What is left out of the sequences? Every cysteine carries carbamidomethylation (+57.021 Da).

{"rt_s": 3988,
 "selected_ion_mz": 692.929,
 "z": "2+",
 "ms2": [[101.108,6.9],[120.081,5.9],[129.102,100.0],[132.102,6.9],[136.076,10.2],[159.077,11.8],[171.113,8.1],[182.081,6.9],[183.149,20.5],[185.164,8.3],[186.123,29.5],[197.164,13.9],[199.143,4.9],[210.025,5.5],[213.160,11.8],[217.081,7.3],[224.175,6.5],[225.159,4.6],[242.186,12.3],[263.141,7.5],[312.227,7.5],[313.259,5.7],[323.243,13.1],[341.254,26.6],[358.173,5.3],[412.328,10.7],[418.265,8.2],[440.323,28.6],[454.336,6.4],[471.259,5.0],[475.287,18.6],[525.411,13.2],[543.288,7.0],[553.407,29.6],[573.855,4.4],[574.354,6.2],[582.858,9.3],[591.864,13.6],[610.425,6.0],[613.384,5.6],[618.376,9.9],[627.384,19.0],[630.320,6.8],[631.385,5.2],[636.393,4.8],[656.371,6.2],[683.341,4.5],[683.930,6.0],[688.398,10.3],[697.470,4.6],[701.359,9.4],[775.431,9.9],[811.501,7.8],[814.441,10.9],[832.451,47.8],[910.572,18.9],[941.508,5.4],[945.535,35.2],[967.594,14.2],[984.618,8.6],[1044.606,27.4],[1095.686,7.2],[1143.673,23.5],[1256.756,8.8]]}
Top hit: KLVVLGSGGVGKSAL (prob. 99%)
Bonds covered: 13 of 14
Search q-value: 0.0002
Order not fixed by the main ion series: none
Annotation:
101.108,a_1
132.102,y_1
159.077,int SA
171.113,int LG
185.164,int LV-28
186.123,int GK
199.143,int VV
213.160,int LV
224.175,b_2-18
225.159,b_2-17
242.186,b_2
312.227,int LVV
313.259,a_3
323.243,b_3-18
341.254,b_3
412.328,a_4
418.265,y_4
440.323,b_4
475.287,y_5
525.411,a_5
553.407,b_5
574.354,y_6
582.858,b_13-18^2+
591.864,b_13^2+
610.425,b_6
618.376,b_14-18^2+
627.384,b_14^2+
683.930,p-18^2+
688.398,y_8
775.431,y_9
811.501,b_9
814.441,y_10-18
832.451,y_10
910.572,b_10
945.535,y_11
967.594,b_11
1044.606,y_12
1095.686,b_12
1143.673,y_13
1256.756,y_14

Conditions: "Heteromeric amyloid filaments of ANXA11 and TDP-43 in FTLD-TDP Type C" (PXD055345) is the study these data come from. Origin (species): Homo sapiens. Sample conditions: material: prefrontal cortex, sarkosyl-insoluble filament extract; clinical group: FTLD-TDP type C; extract: sarkosyl-insoluble, chymotrypsin digest; fraction: 2. Enzyme: chymotrypsin. Which instrument and fragmentation? Q Exactive Plus and HCD.